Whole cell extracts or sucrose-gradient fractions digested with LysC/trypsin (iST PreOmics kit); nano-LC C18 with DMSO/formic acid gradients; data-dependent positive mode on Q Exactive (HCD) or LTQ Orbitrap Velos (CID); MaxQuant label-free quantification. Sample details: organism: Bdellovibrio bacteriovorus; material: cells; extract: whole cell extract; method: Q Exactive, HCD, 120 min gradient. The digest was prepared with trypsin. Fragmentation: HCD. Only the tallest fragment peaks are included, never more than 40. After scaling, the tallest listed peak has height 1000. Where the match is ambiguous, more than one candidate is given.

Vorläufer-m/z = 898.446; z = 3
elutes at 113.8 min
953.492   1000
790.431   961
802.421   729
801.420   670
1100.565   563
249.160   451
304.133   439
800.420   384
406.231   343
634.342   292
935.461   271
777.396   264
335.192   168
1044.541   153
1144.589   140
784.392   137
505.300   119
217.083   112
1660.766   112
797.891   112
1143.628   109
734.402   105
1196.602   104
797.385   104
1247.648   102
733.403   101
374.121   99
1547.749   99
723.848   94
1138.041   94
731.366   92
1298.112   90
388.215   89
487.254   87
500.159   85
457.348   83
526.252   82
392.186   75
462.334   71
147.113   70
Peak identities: y_1 at 147.113; y_3 at 335.192; y_4 at 406.231; y_5 at 505.300; y_6 at 634.342; y_7 at 733.403; y_8 at 790.431; y_9 at 953.492; y_10 at 1100.565; y_11 at 1247.648; y_14 at 1547.749; b_3 at 304.133; b_7 at 731.366; b_8 at 802.421; b_14^2 at 723.848; b_15^2 at 797.385; y_4-H2O at 388.215; b_8-H2O at 784.392; int. SE at 217.083; b_15^2 M+1 at 797.891
Peptide candidates:
1. VGM(+15.99)VNTLAKSEEGNFFYGVEVASTK: very high
PTMs: oxidation on M3
Calculated mass: 2692.3054 Da
Bond coverage: 14 of 24
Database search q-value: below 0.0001
Neutral mass: 2692.316 Da